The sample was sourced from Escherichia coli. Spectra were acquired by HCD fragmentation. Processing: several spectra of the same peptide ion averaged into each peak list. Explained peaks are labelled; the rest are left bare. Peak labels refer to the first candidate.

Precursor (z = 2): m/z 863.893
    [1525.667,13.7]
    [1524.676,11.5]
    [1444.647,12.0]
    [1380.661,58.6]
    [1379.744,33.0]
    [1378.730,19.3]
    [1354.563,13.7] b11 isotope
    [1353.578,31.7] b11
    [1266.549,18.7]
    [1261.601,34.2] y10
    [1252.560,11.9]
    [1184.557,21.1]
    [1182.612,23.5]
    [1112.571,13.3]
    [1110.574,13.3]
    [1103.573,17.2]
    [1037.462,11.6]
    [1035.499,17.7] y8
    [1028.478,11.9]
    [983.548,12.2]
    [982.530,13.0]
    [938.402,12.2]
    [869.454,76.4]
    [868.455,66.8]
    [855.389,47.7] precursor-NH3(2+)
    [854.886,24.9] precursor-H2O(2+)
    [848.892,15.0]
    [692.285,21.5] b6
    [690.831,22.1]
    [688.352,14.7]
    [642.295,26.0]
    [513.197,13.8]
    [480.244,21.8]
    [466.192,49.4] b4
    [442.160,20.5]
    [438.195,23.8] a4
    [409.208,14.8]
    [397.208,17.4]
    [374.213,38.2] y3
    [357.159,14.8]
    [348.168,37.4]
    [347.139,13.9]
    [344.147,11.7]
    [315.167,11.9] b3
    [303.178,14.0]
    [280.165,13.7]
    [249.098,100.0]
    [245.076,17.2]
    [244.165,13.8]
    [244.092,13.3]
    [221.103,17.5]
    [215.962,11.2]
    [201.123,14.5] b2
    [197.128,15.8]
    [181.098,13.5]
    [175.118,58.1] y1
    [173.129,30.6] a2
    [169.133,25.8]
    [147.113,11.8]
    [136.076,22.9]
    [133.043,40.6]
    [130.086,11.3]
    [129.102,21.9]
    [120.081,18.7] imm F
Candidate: SINEPEQFWAEQAR with a sodium ion in place of a proton (+21.982 Da) (unlocalised), good
From protein: Propionate--CoA ligase (prpE, P77495)
Location: 10-23
Taxon: Escherichia coli